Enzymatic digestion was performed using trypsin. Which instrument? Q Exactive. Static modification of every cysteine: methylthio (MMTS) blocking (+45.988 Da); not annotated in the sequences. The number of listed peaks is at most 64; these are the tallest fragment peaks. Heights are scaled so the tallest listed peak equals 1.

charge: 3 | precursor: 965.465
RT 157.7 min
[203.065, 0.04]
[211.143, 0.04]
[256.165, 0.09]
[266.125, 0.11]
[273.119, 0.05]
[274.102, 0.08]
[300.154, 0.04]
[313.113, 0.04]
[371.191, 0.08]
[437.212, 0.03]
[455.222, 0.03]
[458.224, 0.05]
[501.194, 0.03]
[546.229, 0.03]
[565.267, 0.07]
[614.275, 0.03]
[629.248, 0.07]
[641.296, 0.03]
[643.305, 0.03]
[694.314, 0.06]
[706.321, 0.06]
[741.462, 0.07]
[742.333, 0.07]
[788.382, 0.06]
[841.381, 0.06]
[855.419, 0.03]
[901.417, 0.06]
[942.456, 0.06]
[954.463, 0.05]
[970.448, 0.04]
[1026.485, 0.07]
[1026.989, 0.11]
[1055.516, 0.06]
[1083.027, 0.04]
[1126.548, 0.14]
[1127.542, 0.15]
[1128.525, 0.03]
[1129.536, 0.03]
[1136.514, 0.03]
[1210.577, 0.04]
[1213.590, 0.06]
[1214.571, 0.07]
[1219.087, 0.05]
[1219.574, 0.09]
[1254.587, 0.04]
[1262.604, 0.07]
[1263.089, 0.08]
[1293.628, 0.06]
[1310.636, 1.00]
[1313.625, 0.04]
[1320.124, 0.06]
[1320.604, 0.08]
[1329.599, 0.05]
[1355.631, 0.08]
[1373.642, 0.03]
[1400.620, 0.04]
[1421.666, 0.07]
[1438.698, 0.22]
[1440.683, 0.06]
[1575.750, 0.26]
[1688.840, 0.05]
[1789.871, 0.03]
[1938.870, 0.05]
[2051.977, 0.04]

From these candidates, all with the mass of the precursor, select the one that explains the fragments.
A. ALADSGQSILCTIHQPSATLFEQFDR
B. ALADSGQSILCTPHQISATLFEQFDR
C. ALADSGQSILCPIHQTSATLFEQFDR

ALADSGQSILCTIHQPSATLFEQFDR (A). Totals of matched b and y ions: 26 for A, 23 for B and 21 for C.

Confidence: 0.99
Peak identities: 203.065 (int. DS); 256.165 (b3); 266.125 (int. HQ); 273.119 (y2-NH3); 274.102 (int. ADS); 300.154 (int. LAD); 371.191 (b4); 437.212 (y3); 458.224 (b5); 501.194 (int. CTIH); 565.267 (y4); 643.305 (b7); 694.314 (y5); 788.382 (y13²⁺); 841.381 (y6); 954.463 (y7); 1026.485 (y17²⁺); 1026.989 (y17²⁺+i); 1055.516 (y8); 1083.027 (y18²⁺); 1126.548 (y9); 1127.542 (y9+i); 1210.577 (y21-NH3²⁺); 1213.590 (y10); 1219.087 (y21²⁺); 1262.604 (y22²⁺); 1310.636 (y11); 1320.124 (y23²⁺); 1355.631 (y24²⁺); 1421.666 (y12-NH3); 1438.698 (y12); 1575.750 (y13); 1688.840 (y14); 1789.871 (y15); 1938.870 (y16); 2051.977 (y17)